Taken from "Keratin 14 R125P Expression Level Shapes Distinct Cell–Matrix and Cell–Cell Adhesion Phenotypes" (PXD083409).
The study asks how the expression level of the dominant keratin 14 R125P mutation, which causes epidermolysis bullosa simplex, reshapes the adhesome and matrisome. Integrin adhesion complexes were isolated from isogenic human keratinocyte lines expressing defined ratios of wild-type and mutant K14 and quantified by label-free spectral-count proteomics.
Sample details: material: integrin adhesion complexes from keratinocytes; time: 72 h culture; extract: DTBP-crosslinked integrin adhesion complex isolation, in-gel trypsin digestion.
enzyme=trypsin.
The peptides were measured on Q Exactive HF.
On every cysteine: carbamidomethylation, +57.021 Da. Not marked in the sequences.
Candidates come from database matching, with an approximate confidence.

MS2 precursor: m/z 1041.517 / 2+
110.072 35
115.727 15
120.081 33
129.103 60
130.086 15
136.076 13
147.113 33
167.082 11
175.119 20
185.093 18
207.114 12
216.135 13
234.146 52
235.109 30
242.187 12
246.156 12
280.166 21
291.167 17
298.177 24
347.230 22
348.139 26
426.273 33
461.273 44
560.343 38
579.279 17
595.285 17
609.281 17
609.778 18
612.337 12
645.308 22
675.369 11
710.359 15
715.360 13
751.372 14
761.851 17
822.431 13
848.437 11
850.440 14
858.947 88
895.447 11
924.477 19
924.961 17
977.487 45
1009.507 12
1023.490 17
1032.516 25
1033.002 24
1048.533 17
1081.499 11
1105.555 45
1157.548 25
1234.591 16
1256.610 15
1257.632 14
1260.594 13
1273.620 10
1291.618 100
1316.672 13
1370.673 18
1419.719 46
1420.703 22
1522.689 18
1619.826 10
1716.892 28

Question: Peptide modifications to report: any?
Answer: No, there is none to report.

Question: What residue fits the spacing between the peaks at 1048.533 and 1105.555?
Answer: Gap 57.022: glycine (G), residue mass 57.021.

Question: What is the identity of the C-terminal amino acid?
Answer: Lysine, symbol K.

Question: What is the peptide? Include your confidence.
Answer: FSMPSLKGEGPEFDVNLSK
Chance of being right: 99%
Other possibilities: none

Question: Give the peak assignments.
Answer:
147.113: y1
234.146: y2
347.230: y3
461.273: y4
560.343: y5
675.369: y6
822.431: y7
1048.533: y9
1105.555: y10
1234.591: y11
1291.618: y12
1419.719: y13
710.359: y13²⁺
1619.826: y15
1716.892: y16
858.947: y16²⁺
924.477: y17²⁺
235.109: b2
848.437: b8
977.487: b9
1260.594: b12
1522.689: b14
761.851: b14²⁺
129.103: y1-H2O
130.086: y1-NH3
216.135: y2-H2O
1273.620: y12-H2O
850.440: y16-NH3²⁺
348.139: b3-H2O
645.308: b6-H2O
207.114: a2
1032.516: parent-H2O²⁺
1033.002: parent-NH3²⁺
167.082: PS-H2O internal
185.093: PS internal
242.187: LK internal
280.166: PSL-H2O internal
298.177: PSL internal
426.273: PSLK internal
612.337: PSLKGE internal
120.081: immonium F

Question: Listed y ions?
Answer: y1, y2, y3, y4, y5, y6, y7, y9, y10, y11, y12, y13, y15, y16 and y17.

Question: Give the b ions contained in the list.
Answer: b2, b8, b9, b12 and b14.